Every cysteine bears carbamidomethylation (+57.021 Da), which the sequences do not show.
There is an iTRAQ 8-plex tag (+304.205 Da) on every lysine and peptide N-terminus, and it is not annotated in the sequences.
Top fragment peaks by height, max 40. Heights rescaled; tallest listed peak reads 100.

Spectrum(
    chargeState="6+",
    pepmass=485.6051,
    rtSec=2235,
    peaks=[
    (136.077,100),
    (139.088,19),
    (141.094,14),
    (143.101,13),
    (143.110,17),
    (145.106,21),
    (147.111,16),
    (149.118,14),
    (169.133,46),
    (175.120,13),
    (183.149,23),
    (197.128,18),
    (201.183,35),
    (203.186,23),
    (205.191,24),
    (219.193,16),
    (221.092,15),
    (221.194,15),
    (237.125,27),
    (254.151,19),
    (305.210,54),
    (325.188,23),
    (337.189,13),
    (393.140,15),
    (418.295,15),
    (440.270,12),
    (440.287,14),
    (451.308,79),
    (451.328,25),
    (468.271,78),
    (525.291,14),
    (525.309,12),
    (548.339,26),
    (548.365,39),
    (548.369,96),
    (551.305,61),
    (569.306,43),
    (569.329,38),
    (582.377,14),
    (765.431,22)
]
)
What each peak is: imm. Y at 136.077, int(GPV) at 254.151, whole tag at 305.210, int(PVQ) at 325.188, int(YGGD) at 393.140, a1+ at 440.287, b1+ at 468.271, y2+ at 548.369, b2-H2O+ at 551.305, b2+ at 569.329, b4+ at 765.431
Call: YTPVQQGPVGINVTYGGDPIPK
How sure: tentative, 60%

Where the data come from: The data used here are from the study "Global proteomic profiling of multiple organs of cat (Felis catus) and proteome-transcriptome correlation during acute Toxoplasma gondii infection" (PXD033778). Sample from Felis catus. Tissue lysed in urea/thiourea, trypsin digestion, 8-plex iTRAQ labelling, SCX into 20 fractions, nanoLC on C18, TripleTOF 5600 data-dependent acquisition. Sample details: time: 7 days post-infection. Digestion protease: trypsin. The instrument used was TripleTOF 5600.